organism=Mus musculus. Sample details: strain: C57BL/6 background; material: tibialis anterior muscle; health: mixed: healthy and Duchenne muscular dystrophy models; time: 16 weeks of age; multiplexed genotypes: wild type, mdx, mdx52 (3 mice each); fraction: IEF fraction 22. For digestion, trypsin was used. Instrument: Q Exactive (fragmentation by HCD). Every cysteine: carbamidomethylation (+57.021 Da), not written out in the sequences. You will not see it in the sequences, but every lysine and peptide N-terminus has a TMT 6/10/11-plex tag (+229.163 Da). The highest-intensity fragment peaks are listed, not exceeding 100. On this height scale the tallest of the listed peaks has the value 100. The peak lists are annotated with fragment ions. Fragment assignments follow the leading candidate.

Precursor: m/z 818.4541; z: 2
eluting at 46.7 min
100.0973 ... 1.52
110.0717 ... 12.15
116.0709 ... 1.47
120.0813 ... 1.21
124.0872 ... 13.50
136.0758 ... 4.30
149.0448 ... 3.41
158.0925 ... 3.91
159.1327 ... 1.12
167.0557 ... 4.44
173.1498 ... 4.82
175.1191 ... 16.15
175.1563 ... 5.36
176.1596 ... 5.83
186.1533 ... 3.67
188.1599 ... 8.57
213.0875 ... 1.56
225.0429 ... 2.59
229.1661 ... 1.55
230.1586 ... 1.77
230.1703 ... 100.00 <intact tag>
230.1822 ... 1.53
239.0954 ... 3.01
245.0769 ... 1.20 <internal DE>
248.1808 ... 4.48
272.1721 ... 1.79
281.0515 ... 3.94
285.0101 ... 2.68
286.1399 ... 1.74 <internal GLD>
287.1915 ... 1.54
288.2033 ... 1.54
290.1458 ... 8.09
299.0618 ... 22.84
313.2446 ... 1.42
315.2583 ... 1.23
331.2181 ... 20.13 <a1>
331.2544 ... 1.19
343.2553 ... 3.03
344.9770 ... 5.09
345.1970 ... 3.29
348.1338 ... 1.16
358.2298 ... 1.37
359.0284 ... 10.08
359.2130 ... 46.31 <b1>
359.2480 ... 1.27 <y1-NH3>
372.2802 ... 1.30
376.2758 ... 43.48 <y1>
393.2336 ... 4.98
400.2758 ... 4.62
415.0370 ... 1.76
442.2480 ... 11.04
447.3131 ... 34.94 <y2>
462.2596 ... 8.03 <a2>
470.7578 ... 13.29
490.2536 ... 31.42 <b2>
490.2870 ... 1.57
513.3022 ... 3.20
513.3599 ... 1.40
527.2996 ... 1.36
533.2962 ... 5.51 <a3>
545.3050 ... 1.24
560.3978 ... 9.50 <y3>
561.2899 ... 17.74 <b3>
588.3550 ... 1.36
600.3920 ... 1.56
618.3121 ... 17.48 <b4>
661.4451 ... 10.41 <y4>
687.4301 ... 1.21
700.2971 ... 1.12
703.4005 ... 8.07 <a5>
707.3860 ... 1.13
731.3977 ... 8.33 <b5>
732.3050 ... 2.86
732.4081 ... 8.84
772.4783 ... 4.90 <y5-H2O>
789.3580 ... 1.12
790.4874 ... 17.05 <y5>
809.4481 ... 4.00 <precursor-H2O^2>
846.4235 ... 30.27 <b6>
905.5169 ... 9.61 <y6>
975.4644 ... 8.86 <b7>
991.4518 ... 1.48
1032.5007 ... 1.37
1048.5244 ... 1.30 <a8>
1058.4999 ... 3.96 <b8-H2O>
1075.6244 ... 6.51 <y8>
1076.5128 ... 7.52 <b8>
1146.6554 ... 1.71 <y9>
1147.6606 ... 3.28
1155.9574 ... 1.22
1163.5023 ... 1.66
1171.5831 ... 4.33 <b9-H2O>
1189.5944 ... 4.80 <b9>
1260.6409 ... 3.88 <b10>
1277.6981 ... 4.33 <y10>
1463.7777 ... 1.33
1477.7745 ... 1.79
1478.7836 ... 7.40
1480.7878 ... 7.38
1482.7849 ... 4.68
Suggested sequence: EMAGLDETIAK
Match confidence: 0.99
PTMs: only the fixed ones
Formula: C65[13C]8H124N14[15N]2O23S
Mass error: -1.1 ppm
Matched intensity: 64%
Bond coverage: 10 of 10
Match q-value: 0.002
Precursor neutral mass: 1634.894 Da
Specificity: one end was not made by the enzyme
Order not fixed by the main ion series: none